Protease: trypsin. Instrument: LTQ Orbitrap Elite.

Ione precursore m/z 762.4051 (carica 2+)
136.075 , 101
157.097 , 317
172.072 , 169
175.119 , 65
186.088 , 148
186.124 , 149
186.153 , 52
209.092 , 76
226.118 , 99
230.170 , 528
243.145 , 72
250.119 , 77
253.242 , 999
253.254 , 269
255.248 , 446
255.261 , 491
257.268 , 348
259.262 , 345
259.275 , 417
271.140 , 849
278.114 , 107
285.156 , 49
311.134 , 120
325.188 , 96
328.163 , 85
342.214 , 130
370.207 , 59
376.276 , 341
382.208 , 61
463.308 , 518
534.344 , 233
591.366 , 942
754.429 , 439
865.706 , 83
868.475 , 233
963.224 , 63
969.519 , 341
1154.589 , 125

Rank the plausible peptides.
VGNVGQTNYGASK(+229.16) (99%)

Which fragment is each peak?
136.08 immonium Y
157.10 b2
172.07 int. GN
186.09 int. GQ
230.17 intact tag
243.15 a3
250.12 int. NY-CO
271.14 b3
278.11 int. NY
285.16 int. VGQ
328.16 int. GNVG
342.21 a4
370.21 b4
376.28 y1
463.31 y2
534.34 y3
591.37 y4
754.43 y5
868.48 y6
969.52 y7